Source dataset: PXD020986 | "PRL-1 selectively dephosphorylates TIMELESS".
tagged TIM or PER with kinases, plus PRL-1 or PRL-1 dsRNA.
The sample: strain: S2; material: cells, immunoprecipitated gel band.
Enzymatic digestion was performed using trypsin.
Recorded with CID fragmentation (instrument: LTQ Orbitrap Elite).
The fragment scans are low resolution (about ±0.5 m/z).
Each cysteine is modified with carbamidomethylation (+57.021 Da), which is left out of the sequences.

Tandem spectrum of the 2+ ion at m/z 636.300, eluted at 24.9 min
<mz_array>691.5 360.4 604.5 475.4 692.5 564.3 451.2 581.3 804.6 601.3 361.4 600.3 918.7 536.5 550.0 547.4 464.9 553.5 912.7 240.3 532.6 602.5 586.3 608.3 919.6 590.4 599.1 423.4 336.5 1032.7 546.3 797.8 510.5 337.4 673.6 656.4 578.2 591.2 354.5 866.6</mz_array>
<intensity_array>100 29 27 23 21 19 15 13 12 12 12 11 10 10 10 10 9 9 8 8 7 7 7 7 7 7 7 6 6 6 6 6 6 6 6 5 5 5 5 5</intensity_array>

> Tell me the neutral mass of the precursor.
1270.585 Da, which is the difference m/z − 1.00728 multiplied by 2.

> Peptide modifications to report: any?
Yes, it is modified: cyclisation to pyroglutamate on the N-terminus.

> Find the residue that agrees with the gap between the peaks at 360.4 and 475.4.
Delta = 115.0; match: aspartate (D) (residue mass 115.0).

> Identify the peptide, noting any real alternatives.
(-17.03)-QKNNLSEDAGGR 99%

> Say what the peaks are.
360.4 is y4, 475.4 is y5, 604.5 is y6, 691.5 is y7, 804.6 is y8, 918.7 is y9, 1032.7 is y10, 240.3 is b2, 354.5 is b3, 912.7 is b8, 586.3 is y6-H2O, 673.6 is y7-H2O, 336.5 is b3-H2O, 553.5 is a5, 692.5 is y7 isotope, 919.6 is y9 isotope

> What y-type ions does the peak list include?
y4, y5, y6, y7, y8, y9 and y10.